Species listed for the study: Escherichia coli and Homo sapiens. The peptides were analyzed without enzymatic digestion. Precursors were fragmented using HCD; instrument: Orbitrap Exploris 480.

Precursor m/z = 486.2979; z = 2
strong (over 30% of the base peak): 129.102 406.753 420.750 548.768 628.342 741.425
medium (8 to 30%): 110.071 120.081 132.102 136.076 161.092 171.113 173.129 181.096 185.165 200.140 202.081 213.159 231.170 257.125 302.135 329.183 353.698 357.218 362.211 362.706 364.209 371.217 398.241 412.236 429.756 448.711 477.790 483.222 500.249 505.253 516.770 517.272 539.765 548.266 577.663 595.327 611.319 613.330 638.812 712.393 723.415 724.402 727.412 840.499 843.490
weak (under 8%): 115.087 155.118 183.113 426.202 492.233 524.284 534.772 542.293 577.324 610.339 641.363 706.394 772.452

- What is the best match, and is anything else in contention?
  {"KAENGKLVI": "99%"}

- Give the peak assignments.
  132.102	y1
183.113	b2-NH3
200.140	b2
213.159	y2-H2O
231.170	y2
329.183	b3
362.211	b7-H2O++
362.706	b7-NH3++
371.217	b7++
412.236	b8-NH3++
420.750	b8++
426.202	b4-NH3
477.790	p-NH3++
483.222	b5-NH3
500.249	b5
611.319	b6-NH3
628.342	b6
723.415	b7-H2O
724.402	b7-NH3
741.425	b7
772.452	y7
840.499	b8
843.490	y8

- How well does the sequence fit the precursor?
  Since the calculated m/z is 486.2978, the error works out to +0.1 ppm.

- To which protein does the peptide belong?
  Glyceraldehyde-3-phosphate dehydrogenase (GAPDH, P04406, Homo sapiens), residues 61 to 69.